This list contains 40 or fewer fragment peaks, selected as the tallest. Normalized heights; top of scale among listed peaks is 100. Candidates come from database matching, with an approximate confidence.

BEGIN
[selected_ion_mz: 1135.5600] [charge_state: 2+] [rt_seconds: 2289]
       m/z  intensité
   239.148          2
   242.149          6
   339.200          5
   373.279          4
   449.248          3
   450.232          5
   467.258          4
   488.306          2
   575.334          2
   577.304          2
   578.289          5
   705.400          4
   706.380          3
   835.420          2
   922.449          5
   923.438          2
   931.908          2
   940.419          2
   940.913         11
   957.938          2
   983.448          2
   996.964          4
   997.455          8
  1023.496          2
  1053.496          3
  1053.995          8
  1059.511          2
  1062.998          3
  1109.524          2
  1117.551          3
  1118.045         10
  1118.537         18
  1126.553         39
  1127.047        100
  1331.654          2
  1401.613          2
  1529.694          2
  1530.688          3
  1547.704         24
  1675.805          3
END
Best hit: QPLQQKPYNNHSEMSDLLK - 0.99
Mods: none; Molecular formula: C98H156N28O32S; Matched intensity: 84%; Cleavages seen: 11 of 18; Taxon: Homo sapiens; Neutral mass: 2269.105 Da; Order not shown by the fragments: Q1-L3, P7-N10, L17-K19
Marked peaks: 1127.047 is prec-NH3++, 1126.553 is prec-H2O++, 1547.704 is y13, 940.913 is b16-NH3++, 1053.995 is b18-NH3++, 997.455 is b17-NH3++, 242.149 is int. LQ, 450.232 is b4-NH3, 339.200 is b3, 578.289 is b5-NH3, 922.449 is y8, 996.964 is b17-H2O++, 373.279 is y3, 467.258 is b4, 705.400 is b6-H2O, 1530.688 is y13-NH3, 706.380 is y6, 1053.496 is b18-H2O++, 1675.805 is y14, 449.248 is b4-H2O, 1331.654 is b11-NH3, 1529.694 is y13-H2O, 940.419 is b16-H2O++, 835.420 is y7, 575.334 is y5, 957.938 is y16-NH3++, 1059.511 is y9, 577.304 is b5-H2O, 488.306 is y4

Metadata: The biological source of the sample is Homo sapiens. Proteins were proteolysed with trypsin. Fragmentation | HCD.